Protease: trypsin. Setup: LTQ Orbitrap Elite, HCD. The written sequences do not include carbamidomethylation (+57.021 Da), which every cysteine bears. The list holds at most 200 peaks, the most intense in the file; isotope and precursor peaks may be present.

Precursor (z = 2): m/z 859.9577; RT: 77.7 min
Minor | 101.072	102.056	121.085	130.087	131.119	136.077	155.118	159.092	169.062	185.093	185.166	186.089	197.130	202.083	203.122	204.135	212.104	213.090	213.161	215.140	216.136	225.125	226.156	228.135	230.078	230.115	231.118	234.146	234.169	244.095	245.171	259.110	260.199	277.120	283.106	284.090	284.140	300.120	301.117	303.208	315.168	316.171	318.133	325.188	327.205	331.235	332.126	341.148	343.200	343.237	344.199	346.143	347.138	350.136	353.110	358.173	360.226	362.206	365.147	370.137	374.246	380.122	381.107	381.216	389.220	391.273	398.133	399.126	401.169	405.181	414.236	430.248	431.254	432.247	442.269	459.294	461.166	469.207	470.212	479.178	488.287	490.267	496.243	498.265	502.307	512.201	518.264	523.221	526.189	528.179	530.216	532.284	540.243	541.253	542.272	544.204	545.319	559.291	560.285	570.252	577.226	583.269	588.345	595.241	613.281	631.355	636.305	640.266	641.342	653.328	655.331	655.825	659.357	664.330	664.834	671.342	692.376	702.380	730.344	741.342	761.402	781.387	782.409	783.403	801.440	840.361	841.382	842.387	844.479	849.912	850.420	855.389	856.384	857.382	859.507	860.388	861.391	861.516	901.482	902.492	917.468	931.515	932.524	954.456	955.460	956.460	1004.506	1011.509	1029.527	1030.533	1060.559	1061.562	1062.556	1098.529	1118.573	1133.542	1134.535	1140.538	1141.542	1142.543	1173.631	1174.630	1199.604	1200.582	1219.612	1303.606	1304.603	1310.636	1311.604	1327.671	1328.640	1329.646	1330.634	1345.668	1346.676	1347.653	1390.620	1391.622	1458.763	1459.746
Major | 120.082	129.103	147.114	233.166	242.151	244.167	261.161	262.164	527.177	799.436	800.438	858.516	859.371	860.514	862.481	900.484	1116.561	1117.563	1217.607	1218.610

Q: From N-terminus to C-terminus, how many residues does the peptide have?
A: It contains 15 residues.

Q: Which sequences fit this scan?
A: LFIQTSETPNEQALK (0.99)

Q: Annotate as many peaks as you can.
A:
* 101.07 = immonium Q
* 102.06 = immonium E
* 120.08 = immonium F
* 121.09 = immonium F iso1
* 129.10 = y(1)-H2O
* 130.09 = y(1)-NH3
* 147.11 = y(1)
* 212.10 = int(PN)
* 230.12 = int(QT)
* 233.17 = a(2)
* 234.17 = a(2) iso1
* 242.15 = int(IQ)
* 244.10 = int(NE)
* 260.20 = y(2)
* 261.16 = b(2)
* 262.16 = b(2) iso1
* 300.12 = int(TSE-H2O)
* 318.13 = int(TSE)
* 325.19 = int(IQT-H2O)
* 331.24 = y(3)
* 341.15 = int(PNE)
* 343.20 = int(IQT)
* 374.25 = b(3)
* 389.22 = int(FIQ)
* 442.27 = y(4)-NH3
* 459.29 = y(4)
* 469.21 = int(PNEQ)
* 470.21 = int(PNEQ) iso1
* 490.27 = int(FIQT)
* 502.31 = b(4)
* 540.24 = int(PNEQA)
* 588.35 = y(5)
* 653.33 = int(PNEQAL)
* 664.33 = y(12)-H2O^2+
* 664.83 = y(12)-H2O^2+ iso1
* 702.38 = y(6)
* 782.41 = y(7)-NH3
* 799.44 = y(7)
* 800.44 = y(7) iso1
* 801.44 = y(7) iso2
* 900.48 = y(8)
* 901.48 = y(8) iso1
* 902.49 = y(8) iso2
* 1011.51 = y(9)-H2O
* 1029.53 = y(9)
* 1030.53 = y(9) iso1
* 1116.56 = y(10)
* 1117.56 = y(10) iso1
* 1118.57 = y(10) iso2
* 1199.60 = y(11)-H2O
* 1200.58 = y(11)-NH3
* 1217.61 = y(11)
* 1218.61 = y(11) iso1
* 1219.61 = y(11) iso2
* 1328.64 = y(12)-NH3
* 1329.65 = y(12)-NH3 iso1
* 1345.67 = y(12)
* 1346.68 = y(12) iso1
* 1458.76 = y(13)